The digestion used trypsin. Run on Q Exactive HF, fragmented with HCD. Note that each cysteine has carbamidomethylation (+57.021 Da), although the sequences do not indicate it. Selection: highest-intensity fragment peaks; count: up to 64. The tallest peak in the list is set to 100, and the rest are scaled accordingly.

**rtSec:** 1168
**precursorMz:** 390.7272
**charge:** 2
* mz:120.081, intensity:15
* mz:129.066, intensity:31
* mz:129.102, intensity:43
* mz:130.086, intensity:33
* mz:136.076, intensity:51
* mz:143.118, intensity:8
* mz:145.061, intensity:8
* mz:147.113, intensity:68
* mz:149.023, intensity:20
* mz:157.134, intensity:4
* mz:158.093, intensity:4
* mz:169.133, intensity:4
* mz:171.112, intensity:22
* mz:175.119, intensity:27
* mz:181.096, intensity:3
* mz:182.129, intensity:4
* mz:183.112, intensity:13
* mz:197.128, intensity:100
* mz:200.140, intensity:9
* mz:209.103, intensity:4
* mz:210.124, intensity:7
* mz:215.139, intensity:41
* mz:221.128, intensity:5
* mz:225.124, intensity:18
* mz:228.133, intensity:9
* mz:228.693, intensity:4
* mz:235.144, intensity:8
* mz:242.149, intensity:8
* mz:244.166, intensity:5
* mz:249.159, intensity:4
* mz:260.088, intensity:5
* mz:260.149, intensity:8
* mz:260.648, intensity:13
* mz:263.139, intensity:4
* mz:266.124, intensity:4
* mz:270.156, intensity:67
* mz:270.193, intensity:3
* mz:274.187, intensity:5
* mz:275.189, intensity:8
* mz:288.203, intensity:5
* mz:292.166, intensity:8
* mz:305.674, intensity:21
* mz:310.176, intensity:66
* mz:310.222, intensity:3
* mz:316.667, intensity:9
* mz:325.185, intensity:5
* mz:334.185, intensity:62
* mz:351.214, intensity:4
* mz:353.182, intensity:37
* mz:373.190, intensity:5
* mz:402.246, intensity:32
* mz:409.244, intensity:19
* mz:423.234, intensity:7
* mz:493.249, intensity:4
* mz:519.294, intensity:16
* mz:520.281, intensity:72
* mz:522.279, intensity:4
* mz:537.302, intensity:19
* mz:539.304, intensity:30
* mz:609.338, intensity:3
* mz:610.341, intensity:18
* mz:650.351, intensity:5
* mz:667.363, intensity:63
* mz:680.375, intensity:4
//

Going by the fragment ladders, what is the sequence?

The precursor ion (m/z 390.7272, charge 2+) has a neutral mass of 779.440 Da.

y series (read from the C-terminus; start 19.018, water plus a proton):
y1 175.119: +156.101 = R
y2 288.203: +113.084 = L/I
y3 402.246: +114.043 = N
y4 539.304: +137.058 = H
y5 610.341: +71.037 = A
y6 667.363: +57.022 = G
The whole peptide (MH+) lies 113.08 above the last y ion, matching L/I

b series | from N-terminus | start H+ (1.007):
b2 171.112: +170.105 = maybe A + V, or G + L/I; order not shown
b3 242.149: +71.037 = A
b5 493.249: +251.100 = maybe H + N; order not shown
The gap from the last b ion to the whole peptide (MH+, less water) is 269.19, which corresponds to maybe L/I + R; order not shown

Answer: the peptide is LGAHNLR, with calculated mass 779.440 Da. These steps cannot tell L from I.

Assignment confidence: 0.99
Explained peaks: {"175.119": "y1 +R", "288.203": "y2 +L", "402.246": "y3 +N", "539.304": "y4 +H", "270.156": "y4^2", "610.341": "y5 +A", "305.674": "y5^2", "667.363": "y6 +G", "334.185": "y6^2", "171.112": "b2 +LG", "242.149": "b3 +A", "493.249": "b5 +HN", "158.093": "y1-17", "270.193": "y2-18", "522.279": "y4-17", "143.118": "a2", "266.124": "internal GAH"}